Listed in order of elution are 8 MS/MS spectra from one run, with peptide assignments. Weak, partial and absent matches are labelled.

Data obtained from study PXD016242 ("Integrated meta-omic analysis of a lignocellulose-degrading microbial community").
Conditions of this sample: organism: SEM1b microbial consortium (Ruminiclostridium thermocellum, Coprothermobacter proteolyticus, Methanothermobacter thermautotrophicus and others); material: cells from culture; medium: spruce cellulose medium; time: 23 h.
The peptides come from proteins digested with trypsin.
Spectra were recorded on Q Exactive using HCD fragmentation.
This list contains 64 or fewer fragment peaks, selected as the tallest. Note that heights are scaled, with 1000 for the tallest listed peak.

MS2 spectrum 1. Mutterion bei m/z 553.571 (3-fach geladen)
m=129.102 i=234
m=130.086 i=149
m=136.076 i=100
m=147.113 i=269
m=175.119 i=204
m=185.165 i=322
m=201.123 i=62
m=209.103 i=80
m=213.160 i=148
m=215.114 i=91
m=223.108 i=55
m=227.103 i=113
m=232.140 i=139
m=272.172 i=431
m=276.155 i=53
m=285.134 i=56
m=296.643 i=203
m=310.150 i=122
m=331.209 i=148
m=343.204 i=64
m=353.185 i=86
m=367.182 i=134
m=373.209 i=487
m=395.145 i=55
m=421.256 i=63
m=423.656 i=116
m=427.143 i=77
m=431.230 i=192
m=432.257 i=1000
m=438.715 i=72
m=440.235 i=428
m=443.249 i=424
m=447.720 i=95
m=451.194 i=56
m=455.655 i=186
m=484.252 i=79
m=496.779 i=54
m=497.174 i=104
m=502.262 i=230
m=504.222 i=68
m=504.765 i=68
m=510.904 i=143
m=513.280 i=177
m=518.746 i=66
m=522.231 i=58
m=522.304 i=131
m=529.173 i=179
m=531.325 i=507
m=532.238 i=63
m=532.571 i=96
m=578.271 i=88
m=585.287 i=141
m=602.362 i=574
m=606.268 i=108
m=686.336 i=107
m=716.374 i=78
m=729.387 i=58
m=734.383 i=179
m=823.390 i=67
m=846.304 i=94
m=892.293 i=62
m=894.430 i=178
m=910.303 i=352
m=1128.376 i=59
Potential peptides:
  MDRDM(diox)DGGM(ox)AVTVGR [0.70]
  M(diox)DRDMDGGM(ox)AVTVGR [0.15]
  something else [0.15]
Species: Methanothermobacter thermautotrophicus
Ions assigned (first sequence):
m=129.102 i=234 (none)
m=130.086 i=149 (none)
m=136.076 i=100 (none)
m=147.113 i=269 (none)
m=175.119 i=204 (y1)
m=185.165 i=322 (none)
m=201.123 i=62 (none)
m=209.103 i=80 (none)
m=213.160 i=148 (none)
m=215.114 i=91 (y2-NH3)
m=223.108 i=55 (none)
m=227.103 i=113 (none)
m=232.140 i=139 (y2)
m=272.172 i=431 (none)
m=276.155 i=53 (none)
m=285.134 i=56 (none)
m=296.643 i=203 (none)
m=310.150 i=122 (none)
m=331.209 i=148 (y3)
m=343.204 i=64 (none)
m=353.185 i=86 (none)
m=367.182 i=134 (none)
m=373.209 i=487 (none)
m=395.145 i=55 (none)
m=421.256 i=63 (none)
m=423.656 i=116 (none)
m=427.143 i=77 (b7^2)
m=431.230 i=192 (none)
m=432.257 i=1000 (y4)
m=438.715 i=72 (none)
m=440.235 i=428 (none)
m=443.249 i=424 (none)
m=447.720 i=95 (none)
m=451.194 i=56 (none)
m=455.655 i=186 (b8^2)
m=484.252 i=79 (none)
m=496.779 i=54 (none)
m=497.174 i=104 (none)
m=502.262 i=230 (none)
m=504.222 i=68 (none)
m=504.765 i=68 (none)
m=510.904 i=143 (none)
m=513.280 i=177 (none)
m=518.746 i=66 (none)
m=522.231 i=58 (none)
m=522.304 i=131 (none)
m=529.173 i=179 (b9^2)
m=531.325 i=507 (y5)
m=532.238 i=63 (precursor-CH4SO^3)
m=532.571 i=96 (precursor-CH4SO^3 M+1)
m=578.271 i=88 (none)
m=585.287 i=141 (none)
m=602.362 i=574 (y6)
m=606.268 i=108 (none)
m=686.336 i=107 (none)
m=716.374 i=78 (none)
m=729.387 i=58 (none)
m=734.383 i=179 (none)
m=823.390 i=67 (none)
m=846.304 i=94 (none)
m=892.293 i=62 (b8-H2O)
m=894.430 i=178 (none)
m=910.303 i=352 (b8)
m=1128.376 i=59 (b10)

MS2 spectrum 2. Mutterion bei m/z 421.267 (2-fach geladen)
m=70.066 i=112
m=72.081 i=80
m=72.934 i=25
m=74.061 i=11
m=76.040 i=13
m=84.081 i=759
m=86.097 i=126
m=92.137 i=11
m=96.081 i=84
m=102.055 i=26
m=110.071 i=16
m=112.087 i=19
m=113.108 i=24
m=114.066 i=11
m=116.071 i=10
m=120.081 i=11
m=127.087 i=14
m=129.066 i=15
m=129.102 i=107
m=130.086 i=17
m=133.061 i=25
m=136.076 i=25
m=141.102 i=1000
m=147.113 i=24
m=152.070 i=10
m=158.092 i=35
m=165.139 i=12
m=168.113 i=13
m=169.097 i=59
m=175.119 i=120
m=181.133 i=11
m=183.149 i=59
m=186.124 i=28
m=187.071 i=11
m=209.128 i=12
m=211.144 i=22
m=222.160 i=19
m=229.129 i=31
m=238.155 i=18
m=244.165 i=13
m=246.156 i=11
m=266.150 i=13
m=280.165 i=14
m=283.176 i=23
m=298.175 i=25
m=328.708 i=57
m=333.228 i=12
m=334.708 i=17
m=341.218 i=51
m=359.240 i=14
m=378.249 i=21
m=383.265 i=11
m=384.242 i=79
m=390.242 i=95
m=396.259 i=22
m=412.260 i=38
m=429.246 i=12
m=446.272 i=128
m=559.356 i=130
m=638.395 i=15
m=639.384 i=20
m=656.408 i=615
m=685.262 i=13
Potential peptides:
  (cam)-KPISIAR [0.60]
  K(cam)PISIAR [0.30]
Species: Acetivibrio thermocellus
Ions assigned (first sequence):
m=70.066 i=112 (Imm-P)
m=72.081 i=80 (none)
m=72.934 i=25 (none)
m=74.061 i=11 (none)
m=76.040 i=13 (none)
m=84.081 i=759 (Imm-K-NH3)
m=86.097 i=126 (Imm-L/I)
m=92.137 i=11 (none)
m=96.081 i=84 (none)
m=102.055 i=26 (none)
m=110.071 i=16 (none)
m=112.087 i=19 (Imm-R-NH3)
m=113.108 i=24 (none)
m=114.066 i=11 (none)
m=116.071 i=10 (none)
m=120.081 i=11 (none)
m=127.087 i=14 (none)
m=129.066 i=15 (none)
m=129.102 i=107 (none)
m=130.086 i=17 (none)
m=133.061 i=25 (none)
m=136.076 i=25 (none)
m=141.102 i=1000 (none)
m=147.113 i=24 (none)
m=152.070 i=10 (none)
m=158.092 i=35 (y1-NH3)
m=165.139 i=12 (none)
m=168.113 i=13 (none)
m=169.097 i=59 (none)
m=175.119 i=120 (y1)
m=181.133 i=11 (none)
m=183.149 i=59 (none)
m=186.124 i=28 (b1)
m=187.071 i=11 (none)
m=209.128 i=12 (none)
m=211.144 i=22 (none)
m=222.160 i=19 (none)
m=229.129 i=31 (y2-NH3)
m=238.155 i=18 (none)
m=244.165 i=13 (none)
m=246.156 i=11 (y2)
m=266.150 i=13 (b2-NH3)
m=280.165 i=14 (PIS-H2O internal)
m=283.176 i=23 (b2)
m=298.175 i=25 (PIS internal)
m=328.708 i=57 (y6^2)
m=333.228 i=12 (none)
m=334.708 i=17 (none)
m=341.218 i=51 (none)
m=359.240 i=14 (y3)
m=378.249 i=21 (b3-H2O)
m=383.265 i=11 (none)
m=384.242 i=79 (none)
m=390.242 i=95 (none)
m=396.259 i=22 (b3)
m=412.260 i=38 (precursor-H2O^2)
m=429.246 i=12 (y4-NH3)
m=446.272 i=128 (y4)
m=559.356 i=130 (y5)
m=638.395 i=15 (y6-H2O)
m=639.384 i=20 (y6-NH3)
m=656.408 i=615 (y6)
m=685.262 i=13 (none)

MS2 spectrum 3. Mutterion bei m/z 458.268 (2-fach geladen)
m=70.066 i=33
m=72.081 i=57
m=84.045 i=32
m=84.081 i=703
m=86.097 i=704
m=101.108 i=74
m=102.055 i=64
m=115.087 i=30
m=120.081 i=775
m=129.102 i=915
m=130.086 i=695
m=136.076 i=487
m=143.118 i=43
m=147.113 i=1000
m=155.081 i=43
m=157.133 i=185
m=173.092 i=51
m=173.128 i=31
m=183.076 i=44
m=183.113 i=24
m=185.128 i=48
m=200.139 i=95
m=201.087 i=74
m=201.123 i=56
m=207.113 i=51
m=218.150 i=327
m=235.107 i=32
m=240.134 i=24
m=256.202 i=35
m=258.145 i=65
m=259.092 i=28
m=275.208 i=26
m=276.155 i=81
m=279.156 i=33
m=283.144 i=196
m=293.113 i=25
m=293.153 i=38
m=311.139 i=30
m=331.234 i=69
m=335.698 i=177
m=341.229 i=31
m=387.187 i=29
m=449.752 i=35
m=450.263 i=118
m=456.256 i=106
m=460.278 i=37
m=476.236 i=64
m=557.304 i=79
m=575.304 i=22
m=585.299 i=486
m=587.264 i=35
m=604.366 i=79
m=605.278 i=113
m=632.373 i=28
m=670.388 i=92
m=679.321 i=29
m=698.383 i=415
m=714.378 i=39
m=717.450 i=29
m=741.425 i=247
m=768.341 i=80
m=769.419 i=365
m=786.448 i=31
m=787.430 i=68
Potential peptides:
  AIRDEIAK [0.99]
Explained intensity: 69%; Bond coverage: 6 of 7; Species: Tepidanaerobacter acetatoxydans; Order not shown by the fragments: A1-I2
Ions assigned:
m=70.066 i=33 (none)
m=72.081 i=57 (none)
m=84.045 i=32 (Imm-E-H2O)
m=84.081 i=703 (Imm-K-NH3)
m=86.097 i=704 (Imm-L/I)
m=101.108 i=74 (Imm-K)
m=102.055 i=64 (Imm-E)
m=115.087 i=30 (none)
m=120.081 i=775 (none)
m=129.102 i=915 (y1-H2O)
m=130.086 i=695 (y1-NH3)
m=136.076 i=487 (none)
m=143.118 i=43 (none)
m=147.113 i=1000 (y1)
m=155.081 i=43 (none)
m=157.133 i=185 (a2)
m=173.092 i=51 (none)
m=173.128 i=31 (none)
m=183.076 i=44 (none)
m=183.113 i=24 (none)
m=185.128 i=48 (b2)
m=200.139 i=95 (y2-H2O)
m=201.087 i=74 (none)
m=201.123 i=56 (y2-NH3)
m=207.113 i=51 (none)
m=218.150 i=327 (y2)
m=235.107 i=32 (none)
m=240.134 i=24 (none)
m=256.202 i=35 (none)
m=258.145 i=65 (none)
m=259.092 i=28 (none)
m=275.208 i=26 (none)
m=276.155 i=81 (none)
m=279.156 i=33 (none)
m=283.144 i=196 (none)
m=293.113 i=25 (none)
m=293.153 i=38 (b5^2)
m=311.139 i=30 (none)
m=331.234 i=69 (y3)
m=335.698 i=177 (none)
m=341.229 i=31 (b3)
m=387.187 i=29 (none)
m=449.752 i=35 (precursor-NH3^2)
m=450.263 i=118 (none)
m=456.256 i=106 (b4)
m=460.278 i=37 (y4)
m=476.236 i=64 (none)
m=557.304 i=79 (a5)
m=575.304 i=22 (y5)
m=585.299 i=486 (b5)
m=587.264 i=35 (none)
m=604.366 i=79 (none)
m=605.278 i=113 (none)
m=632.373 i=28 (none)
m=670.388 i=92 (a6)
m=679.321 i=29 (none)
m=698.383 i=415 (b6)
m=714.378 i=39 (y6-NH3)
m=717.450 i=29 (none)
m=741.425 i=247 (a7)
m=768.341 i=80 (none)
m=769.419 i=365 (b7)
m=786.448 i=31 (none)
m=787.430 i=68 (none)

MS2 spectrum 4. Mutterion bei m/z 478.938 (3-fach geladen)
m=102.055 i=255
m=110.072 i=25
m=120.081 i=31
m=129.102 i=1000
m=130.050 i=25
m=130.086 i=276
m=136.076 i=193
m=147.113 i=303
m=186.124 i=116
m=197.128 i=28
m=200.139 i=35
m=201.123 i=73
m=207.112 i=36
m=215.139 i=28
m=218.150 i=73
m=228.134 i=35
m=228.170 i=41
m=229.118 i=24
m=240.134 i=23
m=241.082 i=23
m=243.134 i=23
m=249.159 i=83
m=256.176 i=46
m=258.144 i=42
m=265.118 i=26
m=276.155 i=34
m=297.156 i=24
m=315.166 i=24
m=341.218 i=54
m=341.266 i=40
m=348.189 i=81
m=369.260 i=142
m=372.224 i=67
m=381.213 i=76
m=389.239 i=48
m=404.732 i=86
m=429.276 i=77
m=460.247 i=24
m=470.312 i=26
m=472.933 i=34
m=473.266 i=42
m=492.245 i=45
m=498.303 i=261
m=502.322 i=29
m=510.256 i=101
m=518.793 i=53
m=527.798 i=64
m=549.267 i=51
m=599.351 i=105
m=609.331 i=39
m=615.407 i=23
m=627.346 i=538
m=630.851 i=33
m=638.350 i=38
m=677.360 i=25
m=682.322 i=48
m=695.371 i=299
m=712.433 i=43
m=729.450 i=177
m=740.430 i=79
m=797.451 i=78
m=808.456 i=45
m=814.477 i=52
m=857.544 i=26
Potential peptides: no confident match

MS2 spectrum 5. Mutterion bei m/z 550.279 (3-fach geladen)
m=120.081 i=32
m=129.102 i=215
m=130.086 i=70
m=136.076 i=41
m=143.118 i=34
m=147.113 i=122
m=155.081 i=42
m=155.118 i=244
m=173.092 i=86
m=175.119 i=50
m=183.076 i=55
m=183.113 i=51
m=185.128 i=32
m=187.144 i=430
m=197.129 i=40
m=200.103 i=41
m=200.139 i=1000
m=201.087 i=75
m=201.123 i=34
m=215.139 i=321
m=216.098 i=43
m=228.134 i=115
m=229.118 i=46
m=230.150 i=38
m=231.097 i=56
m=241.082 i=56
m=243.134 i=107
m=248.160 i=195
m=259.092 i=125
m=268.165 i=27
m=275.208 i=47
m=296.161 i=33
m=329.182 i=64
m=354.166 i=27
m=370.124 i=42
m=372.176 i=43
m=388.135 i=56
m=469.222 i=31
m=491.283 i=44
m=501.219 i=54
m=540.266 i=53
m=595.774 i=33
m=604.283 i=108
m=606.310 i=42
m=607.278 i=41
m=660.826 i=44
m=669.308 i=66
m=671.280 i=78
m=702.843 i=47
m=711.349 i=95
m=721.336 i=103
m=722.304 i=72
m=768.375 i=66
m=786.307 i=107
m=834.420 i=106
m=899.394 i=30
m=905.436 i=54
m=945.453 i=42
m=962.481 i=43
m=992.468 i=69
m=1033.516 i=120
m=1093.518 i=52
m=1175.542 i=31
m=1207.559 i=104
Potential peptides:
  IEEEIAQLDDSEKK isolated at M+2 [0.99]
Explained intensity: 28%; Bond coverage: 11 of 13; Species: Thermoclostridium stercorarium; Order not shown by the fragments: I1-E2, S11-E12
Ions assigned:
m=120.081 i=32 (none)
m=129.102 i=215 (y1-H2O)
m=130.086 i=70 (y1-NH3)
m=136.076 i=41 (none)
m=143.118 i=34 (none)
m=147.113 i=122 (y1)
m=155.081 i=42 (none)
m=155.118 i=244 (none)
m=173.092 i=86 (none)
m=175.119 i=50 (none)
m=183.076 i=55 (none)
m=183.113 i=51 (none)
m=185.128 i=32 (none)
m=187.144 i=430 (none)
m=197.129 i=40 (none)
m=200.103 i=41 (none)
m=200.139 i=1000 (none)
m=201.087 i=75 (none)
m=201.123 i=34 (none)
m=215.139 i=321 (a2)
m=216.098 i=43 (none)
m=228.134 i=115 (none)
m=229.118 i=46 (none)
m=230.150 i=38 (none)
m=231.097 i=56 (none)
m=241.082 i=56 (none)
m=243.134 i=107 (b2)
m=248.160 i=195 (none)
m=259.092 i=125 (none)
m=268.165 i=27 (none)
m=275.208 i=47 (y2)
m=296.161 i=33 (none)
m=329.182 i=64 (none)
m=354.166 i=27 (b3-H2O)
m=370.124 i=42 (EEE-H2O internal)
m=372.176 i=43 (b3)
m=388.135 i=56 (EEE internal)
m=469.222 i=31 (none)
m=491.283 i=44 (y4)
m=501.219 i=54 (b4)
m=540.266 i=53 (none)
m=595.774 i=33 (none)
m=604.283 i=108 (none)
m=606.310 i=42 (y5)
m=607.278 i=41 (none)
m=660.826 i=44 (none)
m=669.308 i=66 (none)
m=671.280 i=78 (none)
m=702.843 i=47 (y12^2)
m=711.349 i=95 (none)
m=721.336 i=103 (y6)
m=722.304 i=72 (none)
m=768.375 i=66 (none)
m=786.307 i=107 (none)
m=834.420 i=106 (y7)
m=899.394 i=30 (none)
m=905.436 i=54 (none)
m=945.453 i=42 (y8-NH3)
m=962.481 i=43 (y8)
m=992.468 i=69 (none)
m=1033.516 i=120 (y9)
m=1093.518 i=52 (none)
m=1175.542 i=31 (none)
m=1207.559 i=104 (none)

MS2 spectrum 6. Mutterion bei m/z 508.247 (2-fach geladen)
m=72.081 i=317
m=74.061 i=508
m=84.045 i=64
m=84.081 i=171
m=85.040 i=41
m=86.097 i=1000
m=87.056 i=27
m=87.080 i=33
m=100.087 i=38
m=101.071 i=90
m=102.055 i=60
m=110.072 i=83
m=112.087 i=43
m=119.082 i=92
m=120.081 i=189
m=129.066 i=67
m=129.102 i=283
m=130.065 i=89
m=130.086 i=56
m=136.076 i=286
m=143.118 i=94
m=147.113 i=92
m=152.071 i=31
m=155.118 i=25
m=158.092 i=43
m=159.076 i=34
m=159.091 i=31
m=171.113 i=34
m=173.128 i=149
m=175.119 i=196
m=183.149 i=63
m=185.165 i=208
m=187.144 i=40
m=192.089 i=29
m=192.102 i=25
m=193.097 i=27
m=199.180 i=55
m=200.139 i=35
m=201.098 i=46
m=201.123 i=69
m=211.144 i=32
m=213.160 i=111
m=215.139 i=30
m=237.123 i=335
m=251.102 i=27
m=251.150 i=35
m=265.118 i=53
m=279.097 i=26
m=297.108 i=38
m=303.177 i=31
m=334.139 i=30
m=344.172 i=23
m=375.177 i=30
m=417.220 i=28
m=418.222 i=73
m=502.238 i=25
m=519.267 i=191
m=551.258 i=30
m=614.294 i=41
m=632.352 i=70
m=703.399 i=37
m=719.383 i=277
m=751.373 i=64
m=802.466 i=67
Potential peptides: unassigned

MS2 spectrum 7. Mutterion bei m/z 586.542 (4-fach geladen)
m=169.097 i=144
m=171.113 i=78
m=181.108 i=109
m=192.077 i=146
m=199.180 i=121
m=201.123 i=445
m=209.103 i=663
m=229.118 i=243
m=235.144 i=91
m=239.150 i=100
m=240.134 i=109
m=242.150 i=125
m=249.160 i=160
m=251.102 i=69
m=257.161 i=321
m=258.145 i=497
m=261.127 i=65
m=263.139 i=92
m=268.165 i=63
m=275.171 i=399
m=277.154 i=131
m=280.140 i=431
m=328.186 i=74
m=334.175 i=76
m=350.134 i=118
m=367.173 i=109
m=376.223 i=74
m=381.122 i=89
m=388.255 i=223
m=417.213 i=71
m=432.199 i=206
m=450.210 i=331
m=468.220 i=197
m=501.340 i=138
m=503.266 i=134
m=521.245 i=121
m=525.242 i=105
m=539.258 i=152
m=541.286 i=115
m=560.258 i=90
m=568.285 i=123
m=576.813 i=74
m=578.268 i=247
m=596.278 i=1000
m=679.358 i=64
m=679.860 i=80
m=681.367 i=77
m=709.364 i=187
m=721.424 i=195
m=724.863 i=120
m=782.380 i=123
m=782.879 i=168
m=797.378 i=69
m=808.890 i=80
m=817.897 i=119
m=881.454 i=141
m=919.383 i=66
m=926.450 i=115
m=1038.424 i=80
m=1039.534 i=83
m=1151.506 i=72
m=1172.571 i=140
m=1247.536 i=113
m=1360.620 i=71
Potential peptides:
  AHASTAGLADYLPAVC(cam)GYLIQK and an aluminium ion in place of three protons (+23.958 Da), position not fixed by the fragments [0.90]
Species: Acetivibrio thermocellus
Ions assigned:
m=169.097 i=144 (PA internal)
m=171.113 i=78 (GL internal)
m=181.108 i=109 (a2)
m=192.077 i=146 (none)
m=199.180 i=121 (none)
m=201.123 i=445 (none)
m=209.103 i=663 (b2)
m=229.118 i=243 (none)
m=235.144 i=91 (none)
m=239.150 i=100 (none)
m=240.134 i=109 (none)
m=242.150 i=125 (IQ internal)
m=249.160 i=160 (YL-CO internal)
m=251.102 i=69 (none)
m=257.161 i=321 (y2-H2O)
m=258.145 i=497 (y2-NH3)
m=261.127 i=65 (b6-H2O^2)
m=263.139 i=92 (none)
m=268.165 i=63 (PAV internal)
m=275.171 i=399 (y2)
m=277.154 i=131 (YL internal)
m=280.140 i=431 (b3)
m=328.186 i=74 (none)
m=334.175 i=76 (GYL internal)
m=350.134 i=118 (none)
m=367.173 i=109 (b4)
m=376.223 i=74 (none)
m=381.122 i=89 (C(cam)GY internal)
m=388.255 i=223 (y3)
m=417.213 i=71 (none)
m=432.199 i=206 (none)
m=450.210 i=331 (b5-H2O)
m=468.220 i=197 (b5)
m=501.340 i=138 (y4)
m=503.266 i=134 (none)
m=521.245 i=121 (b6-H2O)
m=525.242 i=105 (none)
m=539.258 i=152 (b6)
m=541.286 i=115 (none)
m=560.258 i=90 (none)
m=568.285 i=123 (a7)
m=576.813 i=74 (none)
m=578.268 i=247 (b7-H2O)
m=596.278 i=1000 (b7)
m=679.358 i=64 (none)
m=679.860 i=80 (none)
m=681.367 i=77 (a8)
m=709.364 i=187 (b8)
m=721.424 i=195 (y6)
m=724.863 i=120 (none)
m=782.380 i=123 (y13^2)
m=782.879 i=168 (y13^2 M+1)
m=797.378 i=69 (none)
m=808.890 i=80 (y14-H2O^2)
m=817.897 i=119 (y14^2)
m=881.454 i=141 (y7)
m=919.383 i=66 (b10)
m=926.450 i=115 (none)
m=1038.424 i=80 (none)
m=1039.534 i=83 (none)
m=1151.506 i=72 (none)
m=1172.571 i=140 (none)
m=1247.536 i=113 (none)
m=1360.620 i=71 (none)

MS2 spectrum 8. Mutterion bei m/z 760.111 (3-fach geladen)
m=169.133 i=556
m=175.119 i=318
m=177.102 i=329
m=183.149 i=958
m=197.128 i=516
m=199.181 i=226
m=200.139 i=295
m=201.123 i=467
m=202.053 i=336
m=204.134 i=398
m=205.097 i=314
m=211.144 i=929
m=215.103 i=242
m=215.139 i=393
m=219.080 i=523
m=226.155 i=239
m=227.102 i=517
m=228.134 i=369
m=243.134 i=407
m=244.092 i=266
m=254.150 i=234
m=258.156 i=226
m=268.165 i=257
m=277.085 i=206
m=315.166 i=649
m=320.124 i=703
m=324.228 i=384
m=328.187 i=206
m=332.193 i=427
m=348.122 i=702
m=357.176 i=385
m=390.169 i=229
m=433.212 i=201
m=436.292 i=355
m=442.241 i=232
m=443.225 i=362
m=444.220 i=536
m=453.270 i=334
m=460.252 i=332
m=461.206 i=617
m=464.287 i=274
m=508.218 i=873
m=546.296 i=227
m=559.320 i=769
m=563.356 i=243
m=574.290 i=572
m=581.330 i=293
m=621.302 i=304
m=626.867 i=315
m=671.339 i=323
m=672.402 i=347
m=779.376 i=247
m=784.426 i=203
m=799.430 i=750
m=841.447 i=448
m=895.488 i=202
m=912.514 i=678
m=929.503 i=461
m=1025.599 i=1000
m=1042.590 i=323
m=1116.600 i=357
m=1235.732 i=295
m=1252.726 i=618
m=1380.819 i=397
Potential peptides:
  KISNIQDILPLLEQIVQQGK isolated at M+1 [0.99]
Explained intensity: 36%; Bond coverage: 10 of 19; Species: Acetivibrio thermocellus; Order not shown by the fragments: K1-D7, P10-L11, E13-Q14, G19-K20
Ions assigned:
m=169.133 i=556 (none)
m=175.119 i=318 (none)
m=177.102 i=329 (none)
m=183.149 i=958 (none)
m=197.128 i=516 (none)
m=199.181 i=226 (none)
m=200.139 i=295 (none)
m=201.123 i=467 (none)
m=202.053 i=336 (none)
m=204.134 i=398 (y2)
m=205.097 i=314 (none)
m=211.144 i=929 (none)
m=215.103 i=242 (none)
m=215.139 i=393 (none)
m=219.080 i=523 (none)
m=226.155 i=239 (none)
m=227.102 i=517 (none)
m=228.134 i=369 (none)
m=243.134 i=407 (none)
m=244.092 i=266 (none)
m=254.150 i=234 (none)
m=258.156 i=226 (none)
m=268.165 i=257 (none)
m=277.085 i=206 (none)
m=315.166 i=649 (y3-NH3)
m=320.124 i=703 (none)
m=324.228 i=384 (ILP internal)
m=328.187 i=206 (none)
m=332.193 i=427 (y3)
m=348.122 i=702 (none)
m=357.176 i=385 (IQD internal)
m=390.169 i=229 (none)
m=433.212 i=201 (none)
m=436.292 i=355 (none)
m=442.241 i=232 (y4-H2O)
m=443.225 i=362 (y4-NH3)
m=444.220 i=536 (none)
m=453.270 i=334 (PLLE internal)
m=460.252 i=332 (y4)
m=461.206 i=617 (none)
m=464.287 i=274 (none)
m=508.218 i=873 (none)
m=546.296 i=227 (none)
m=559.320 i=769 (y5)
m=563.356 i=243 (none)
m=574.290 i=572 (none)
m=581.330 i=293 (PLLEQ internal)
m=621.302 i=304 (none)
m=626.867 i=315 (y11^2)
m=671.339 i=323 (none)
m=672.402 i=347 (y6)
m=779.376 i=247 (none)
m=784.426 i=203 (none)
m=799.430 i=750 (b7)
m=841.447 i=448 (none)
m=895.488 i=202 (b8-NH3)
m=912.514 i=678 (b8)
m=929.503 i=461 (y8)
m=1025.599 i=1000 (b9)
m=1042.590 i=323 (y9)
m=1116.600 i=357 (none)
m=1235.732 i=295 (b11)
m=1252.726 i=618 (y11)
m=1380.819 i=397 (none)